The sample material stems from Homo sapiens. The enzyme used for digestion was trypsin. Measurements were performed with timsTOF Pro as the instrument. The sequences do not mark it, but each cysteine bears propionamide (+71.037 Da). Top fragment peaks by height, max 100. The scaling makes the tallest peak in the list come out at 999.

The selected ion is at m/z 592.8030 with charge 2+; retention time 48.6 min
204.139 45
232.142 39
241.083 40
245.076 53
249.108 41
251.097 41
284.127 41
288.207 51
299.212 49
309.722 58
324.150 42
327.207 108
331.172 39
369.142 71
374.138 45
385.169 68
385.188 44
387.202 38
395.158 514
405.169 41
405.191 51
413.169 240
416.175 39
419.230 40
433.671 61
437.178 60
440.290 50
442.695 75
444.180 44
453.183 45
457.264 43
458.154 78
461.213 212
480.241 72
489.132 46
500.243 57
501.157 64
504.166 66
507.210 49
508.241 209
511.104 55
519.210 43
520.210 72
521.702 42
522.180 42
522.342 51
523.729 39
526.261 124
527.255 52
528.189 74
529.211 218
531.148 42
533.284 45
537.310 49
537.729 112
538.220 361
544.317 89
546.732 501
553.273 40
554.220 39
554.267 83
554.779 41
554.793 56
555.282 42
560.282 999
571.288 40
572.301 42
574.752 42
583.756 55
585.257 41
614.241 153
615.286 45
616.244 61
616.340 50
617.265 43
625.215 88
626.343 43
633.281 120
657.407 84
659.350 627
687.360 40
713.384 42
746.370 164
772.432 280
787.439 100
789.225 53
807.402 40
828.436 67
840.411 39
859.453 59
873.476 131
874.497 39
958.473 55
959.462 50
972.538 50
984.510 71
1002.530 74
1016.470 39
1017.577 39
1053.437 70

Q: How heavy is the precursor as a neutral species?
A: Multiplying (m/z − 1.00728) by 2 gives a neutral mass of 1183.591 Da.

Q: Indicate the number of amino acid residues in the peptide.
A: Peptide length = 12 residues.

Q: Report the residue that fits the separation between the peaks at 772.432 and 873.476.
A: The residue matching the gap of 101.044 is threonine (T), residue mass 101.048.

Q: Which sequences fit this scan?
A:
* [Gln->pyro-Glu]-QEATLVVGGDGR 0.99

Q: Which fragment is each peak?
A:
232.142,y2
241.083,b2
284.127,a3
395.158,b4-H2O
413.169,b4
461.213,y5
508.241,b5-H2O
560.282,y6
659.350,y7
772.432,y8
873.476,y9
Further peaks fit a co-eluting peptide: NVLLLGEDGAGK (2+), giving b3 327.207, b4 440.290, y8 746.370, y9 859.453, y10 972.538